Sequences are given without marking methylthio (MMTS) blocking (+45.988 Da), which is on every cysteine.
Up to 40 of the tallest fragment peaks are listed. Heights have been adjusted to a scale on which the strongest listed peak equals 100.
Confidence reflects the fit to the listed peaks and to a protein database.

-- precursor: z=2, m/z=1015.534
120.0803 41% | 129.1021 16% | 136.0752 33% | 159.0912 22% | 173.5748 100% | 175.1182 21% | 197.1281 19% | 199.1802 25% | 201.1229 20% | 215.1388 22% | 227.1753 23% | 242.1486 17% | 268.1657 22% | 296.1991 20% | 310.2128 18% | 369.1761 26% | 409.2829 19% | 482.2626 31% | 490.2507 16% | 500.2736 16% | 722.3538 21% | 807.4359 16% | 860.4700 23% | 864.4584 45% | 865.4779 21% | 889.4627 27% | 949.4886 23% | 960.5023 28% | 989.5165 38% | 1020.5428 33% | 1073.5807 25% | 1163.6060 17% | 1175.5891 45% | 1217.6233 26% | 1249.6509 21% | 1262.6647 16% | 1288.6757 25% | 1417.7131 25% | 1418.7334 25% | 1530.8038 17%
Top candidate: N[Deamidated]GLTLIELWEGLTVDDIK
Posterior probability: 85%
Modifications: deamidation on N1 | Formula: C92H148N20O31 | Theoretical neutral mass: 2029.0619 Da | Matched intensity: 33% | Bonds covered: 7 of 17 | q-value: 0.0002 | Protein: Succinyl-CoA:3-ketoacid coenzyme A transferase 1, mitochondrial (Oxct1, Q9D0K2) | Position in protein: 482-499 | Species: Mus musculus | Precursor neutral mass: 2029.053 Da
Fragment annotation:
129.1021 → y1-H2O
159.0912 → imm W
369.1761 → b4-H2O
482.2626 → b5-H2O
490.2507 → y4
500.2736 → b5
860.4700 → y8
864.4584 → y15-NH3^2
989.5165 → y9
1175.5891 → y10
1288.6757 → y11
1417.7131 → y12
1530.8038 → y13

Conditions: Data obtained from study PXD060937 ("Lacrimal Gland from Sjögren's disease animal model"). The sample was taken from Mus musculus. Cleavage enzyme: trypsin. Recorded with HCD fragmentation (instrument: Orbitrap Fusion ETD).